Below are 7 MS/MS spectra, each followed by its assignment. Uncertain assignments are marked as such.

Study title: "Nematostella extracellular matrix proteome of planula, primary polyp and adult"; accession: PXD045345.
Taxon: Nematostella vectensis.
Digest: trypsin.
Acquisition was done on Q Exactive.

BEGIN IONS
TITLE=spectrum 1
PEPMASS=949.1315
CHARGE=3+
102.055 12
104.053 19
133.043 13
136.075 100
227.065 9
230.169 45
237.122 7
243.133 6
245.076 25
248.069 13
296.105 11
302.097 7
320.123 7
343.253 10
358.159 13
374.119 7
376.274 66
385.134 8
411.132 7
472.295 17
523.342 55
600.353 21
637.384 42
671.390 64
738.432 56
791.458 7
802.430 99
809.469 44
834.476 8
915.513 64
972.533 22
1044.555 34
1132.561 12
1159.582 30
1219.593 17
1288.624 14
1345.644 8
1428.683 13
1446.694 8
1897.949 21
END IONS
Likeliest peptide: (+229.16)-IEQAM(+15.99)IEDEGTYSC(+57.02)YATNFK(+229.16) with an M+1 precursor, good, 90%
Bond coverage: 12 of 19 | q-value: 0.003 | Organism: Nematostella vectensis | Residues the ladder does not order: M5-Y12
Assignments:
- immonium E, 102.055
- immonium M, 104.053
- immonium C(cam), 133.043
- immonium Y, 136.075
- internal ED-H2O, 227.065
- whole tag, 230.169
- internal IE, 243.133
- internal ED, 245.076
- internal SC(+57.02), 248.069
- internal DEG, 302.097
- b1, 343.253
- internal IED, 358.159
- internal EDE, 374.119
- y1, 376.274
- internal YSC(+57.02), 411.132
- b2, 472.295
- y2, 523.342
- b3, 600.353
- y3, 637.384
- b4, 671.390
- y4, 738.432
- y5-H2O, 791.458
- y5, 809.469
- y6, 972.533
- y7, 1132.561
- y8, 1219.593

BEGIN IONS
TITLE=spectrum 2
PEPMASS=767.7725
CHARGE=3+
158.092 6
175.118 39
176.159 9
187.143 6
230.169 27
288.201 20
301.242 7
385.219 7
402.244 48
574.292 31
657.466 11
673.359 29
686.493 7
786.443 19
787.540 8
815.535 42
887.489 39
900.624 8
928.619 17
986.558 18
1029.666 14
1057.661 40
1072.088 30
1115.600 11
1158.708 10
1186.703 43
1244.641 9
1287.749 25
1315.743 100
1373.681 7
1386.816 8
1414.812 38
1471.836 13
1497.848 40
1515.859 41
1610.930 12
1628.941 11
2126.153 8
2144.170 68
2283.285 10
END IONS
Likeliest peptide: (+229.16)-VK(+229.16)ELEEEVTLVGN(+0.98)NLR, firm, 99%
Bond coverage: 13 of 15 | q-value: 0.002 | Organism: Nematostella vectensis | Residues the ladder does not order: V1-K2, G12-N13
Assignments:
- y1-NH3, 158.092
- y1, 175.118
- whole tag, 230.169
- y2, 288.201
- a1, 301.242
- y3-NH3, 385.219
- y3, 402.244
- y5, 574.292
- y6, 673.359
- b2, 686.493
- y7, 786.443
- a3, 787.540
- b3, 815.535
- y8, 887.489
- a4, 900.624
- b4, 928.619
- y9, 986.558
- a5, 1029.666
- b5, 1057.661
- y10, 1115.600
- a6, 1158.708
- b6, 1186.703
- y11, 1244.641
- a7, 1287.749
- b7, 1315.743
- y12, 1373.681
- a8, 1386.816
- b8, 1414.812
- b9-H2O, 1497.848
- b9, 1515.859
- b10-H2O, 1610.930
- b10, 1628.941

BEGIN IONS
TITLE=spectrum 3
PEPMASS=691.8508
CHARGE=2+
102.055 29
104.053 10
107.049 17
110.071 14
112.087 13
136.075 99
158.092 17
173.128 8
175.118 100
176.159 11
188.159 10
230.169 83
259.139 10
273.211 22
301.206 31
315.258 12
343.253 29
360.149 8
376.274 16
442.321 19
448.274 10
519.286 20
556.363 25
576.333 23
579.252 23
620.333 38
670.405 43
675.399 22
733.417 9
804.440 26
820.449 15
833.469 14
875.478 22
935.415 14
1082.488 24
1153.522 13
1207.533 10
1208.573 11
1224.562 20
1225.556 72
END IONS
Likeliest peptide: (+229.16)-AFGAVEAMSDR, firm, 99%
Bond coverage: 7 of 10 | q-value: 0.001 | Organism: Nematostella vectensis | Specificity: one end was not made by the enzyme | Residues the ladder does not order: G3-A4, M8-D10
Assignments:
- immonium E, 102.055
- immonium M, 104.053
- immonium R-NH3, 112.087
- y1-NH3, 158.092
- y1, 175.118
- whole tag, 230.169
- a1, 273.211
- b1, 301.206
- y3-NH3, 360.149
- b2, 448.274
- b4, 576.333
- y5, 579.252
- b5, 675.399
- b6, 804.440
- b7, 875.478
- y9, 935.415
- y10, 1082.488
- b10, 1208.573

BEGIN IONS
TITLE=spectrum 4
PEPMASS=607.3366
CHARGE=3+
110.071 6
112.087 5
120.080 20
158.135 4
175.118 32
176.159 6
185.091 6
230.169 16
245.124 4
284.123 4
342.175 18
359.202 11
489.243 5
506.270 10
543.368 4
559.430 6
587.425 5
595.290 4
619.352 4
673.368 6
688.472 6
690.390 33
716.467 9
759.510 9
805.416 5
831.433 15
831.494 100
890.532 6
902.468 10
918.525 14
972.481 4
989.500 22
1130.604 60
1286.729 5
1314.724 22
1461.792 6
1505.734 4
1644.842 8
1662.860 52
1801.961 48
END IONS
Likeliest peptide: (+229.16)-K(+229.16)EDSPDAIFPSR, firm, 99%
Bond coverage: 10 of 11 | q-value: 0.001 | Organism: Nematostella vectensis | Specificity: one end was not made by the enzyme | Residues the ladder does not order: P10-S11
Assignments:
- immonium R-NH3, 112.087
- immonium F, 120.080
- y1, 175.118
- internal SP, 185.091
- whole tag, 230.169
- y2-NH3, 245.124
- internal PDA, 284.123
- y3-NH3, 342.175
- y3, 359.202
- y4-NH3, 489.243
- y4, 506.270
- a1, 559.430
- b1, 587.425
- y5, 619.352
- y6-NH3, 673.368
- a2, 688.472
- y6, 690.390
- b2, 716.467
- y7, 805.416
- b3, 831.494
- a4, 890.532
- y8, 902.468
- b4, 918.525
- y9-NH3, 972.481
- y9, 989.500
- b6, 1130.604
- a8, 1286.729
- b8, 1314.724
- b9, 1461.792

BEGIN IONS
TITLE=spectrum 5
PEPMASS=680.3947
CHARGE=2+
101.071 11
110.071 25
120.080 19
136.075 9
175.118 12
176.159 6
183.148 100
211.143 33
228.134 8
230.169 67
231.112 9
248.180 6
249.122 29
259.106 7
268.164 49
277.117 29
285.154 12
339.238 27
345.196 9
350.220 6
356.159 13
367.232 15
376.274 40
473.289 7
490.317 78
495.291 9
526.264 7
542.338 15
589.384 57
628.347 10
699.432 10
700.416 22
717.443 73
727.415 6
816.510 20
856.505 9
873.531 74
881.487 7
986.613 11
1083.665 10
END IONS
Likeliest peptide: EFPIGVQVNK(+229.16), firm, 99%
Bond coverage: 8 of 9 | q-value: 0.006 | Organism: Nematostella vectensis | Residues the ladder does not order: E1-F2
Assignments:
- immonium Q, 101.071
- immonium F, 120.080
- internal PI-CO, 183.148
- internal PI, 211.143
- internal VQ, 228.134
- whole tag, 230.169
- a2, 249.122
- b2-H2O, 259.106
- internal PIG, 268.164
- b2, 277.117
- internal GVQ, 285.154
- b3-H2O, 356.159
- internal PIGV, 367.232
- y1, 376.274
- y2-NH3, 473.289
- y2, 490.317
- internal PIGVQ, 495.291
- b5-H2O, 526.264
- y8++, 542.338
- y3, 589.384
- y4-H2O, 699.432
- y4-NH3, 700.416
- y4, 717.443
- y5, 816.510
- y6-NH3, 856.505
- y6, 873.531
- y7, 986.613
- y8, 1083.665

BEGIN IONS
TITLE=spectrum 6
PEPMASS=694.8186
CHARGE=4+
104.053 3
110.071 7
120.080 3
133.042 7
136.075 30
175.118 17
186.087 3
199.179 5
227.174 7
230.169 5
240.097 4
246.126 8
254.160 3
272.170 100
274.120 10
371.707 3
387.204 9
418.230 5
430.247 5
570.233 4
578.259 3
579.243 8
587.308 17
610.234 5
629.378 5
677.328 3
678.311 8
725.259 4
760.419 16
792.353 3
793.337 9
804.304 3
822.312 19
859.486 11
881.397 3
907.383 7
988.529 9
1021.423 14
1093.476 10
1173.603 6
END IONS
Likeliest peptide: (+229.16)-GMC(+57.02)VDN(+0.98)NYC(+57.02)LLLPNGHYHDPR with an M+1 precursor, tentative, 50%; or (+229.16)-GMC(+57.02)VDNNYC(+57.02)LLLPN(+0.98)GHYHDPR with an M+1 precursor, speculative, 25%; or (+229.16)-GMC(+57.02)VDNN(+0.98)YC(+57.02)LLLPNGHYHDPR with an M+1 precursor, speculative, 5%
Assignments under the best match:
- immonium M, 104.053
- immonium H, 110.071
- immonium C(cam), 133.042
- immonium Y, 136.075
- y1, 175.118
- internal LL-CO, 199.179
- internal LL, 227.174
- whole tag, 230.169
- internal C(+57.02)L-CO, 246.126
- y2-H2O, 254.160
- y2, 272.170
- internal C(+57.02)L, 274.120
- internal C(+57.02)LL, 387.204
- b2, 418.230
- b3, 578.259
- b4, 677.328
- b5, 792.353
- y7, 881.397
- b6, 907.383
- b7, 1021.423

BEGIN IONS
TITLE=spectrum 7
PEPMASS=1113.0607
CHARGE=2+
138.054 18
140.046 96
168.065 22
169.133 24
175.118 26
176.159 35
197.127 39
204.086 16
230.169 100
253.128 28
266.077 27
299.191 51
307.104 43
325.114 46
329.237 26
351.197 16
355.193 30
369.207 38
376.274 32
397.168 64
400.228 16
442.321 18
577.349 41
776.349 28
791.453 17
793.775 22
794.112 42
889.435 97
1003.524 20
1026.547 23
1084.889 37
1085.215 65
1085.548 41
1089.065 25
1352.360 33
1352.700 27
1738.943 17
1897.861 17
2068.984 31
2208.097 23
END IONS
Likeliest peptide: (+229.16)-VLMESVDELC(+57.02)QDSNK(+229.16), fair, 70%
Assignments:
- whole tag, 230.169
- b1, 329.237
- y1, 376.274
- b2, 442.321
- y3, 577.349
- b7, 1003.524